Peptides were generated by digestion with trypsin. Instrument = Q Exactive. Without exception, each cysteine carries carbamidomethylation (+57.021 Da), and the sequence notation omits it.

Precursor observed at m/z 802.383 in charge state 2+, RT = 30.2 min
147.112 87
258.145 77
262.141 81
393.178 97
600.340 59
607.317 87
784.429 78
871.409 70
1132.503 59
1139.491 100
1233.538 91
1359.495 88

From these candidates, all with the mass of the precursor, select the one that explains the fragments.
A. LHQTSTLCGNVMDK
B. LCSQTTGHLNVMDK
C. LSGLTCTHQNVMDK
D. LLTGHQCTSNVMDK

C, i.e. LSGLTCTHQNVMDK.

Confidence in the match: 0.99
Marked peaks:
393.178,y3
1233.538,y10
147.112,y1
262.141,y2
258.145,b3
871.409,y7
1132.503,y9